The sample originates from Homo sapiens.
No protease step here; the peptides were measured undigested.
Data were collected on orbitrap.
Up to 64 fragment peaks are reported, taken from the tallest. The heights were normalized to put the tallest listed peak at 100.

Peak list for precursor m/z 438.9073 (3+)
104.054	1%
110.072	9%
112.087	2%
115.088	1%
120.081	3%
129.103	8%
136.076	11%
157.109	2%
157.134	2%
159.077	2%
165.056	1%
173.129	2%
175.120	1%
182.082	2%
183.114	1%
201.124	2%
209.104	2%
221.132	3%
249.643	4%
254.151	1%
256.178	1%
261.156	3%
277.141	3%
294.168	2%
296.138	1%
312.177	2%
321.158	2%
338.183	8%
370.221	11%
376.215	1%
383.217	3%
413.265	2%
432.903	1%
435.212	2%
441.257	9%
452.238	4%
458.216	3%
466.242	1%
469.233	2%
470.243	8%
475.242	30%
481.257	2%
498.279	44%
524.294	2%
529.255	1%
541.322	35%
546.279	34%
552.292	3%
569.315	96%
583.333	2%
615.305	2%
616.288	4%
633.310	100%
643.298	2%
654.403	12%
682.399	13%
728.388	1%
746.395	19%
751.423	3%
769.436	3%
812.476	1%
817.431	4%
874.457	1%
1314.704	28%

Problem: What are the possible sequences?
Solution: RVNAGALSAHRY [99%]

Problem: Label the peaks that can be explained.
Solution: y1 (182.082); y2 (338.183); y3 (475.242); y4 (546.279); y5 (633.310); y6 (746.395); y7 (817.431); y8 (874.457); b2 (256.178); b3 (370.221); b4 (441.257); b4 2+ (221.132); b5 (498.279); b5 2+ (249.643); b6 (569.315); b7 (682.399); b8 (769.436); y2-NH3 (321.158); y3-NH3 (458.216); y4-NH3 (529.255); y5-H2O (615.305); y5-NH3 (616.288); y6-H2O (728.388); b5-NH3 (481.257); b6-NH3 (552.292); b8-H2O (751.423); b8-H2O 2+ (376.215); a4 (413.265); a6 (541.322); a7 (654.403); parent-H2O 3+ (432.903); parent (1314.704); int(SA) (159.077); int(LS-CO) (173.129); int(LS-H2O) (183.114); int(LS) (201.124); int(AH) (209.104); int(HR) (294.168); int(SAH) (296.138); int(SAHR) (452.238); H immonium (110.072); R-NH3 immonium (112.087); Y immonium (136.076)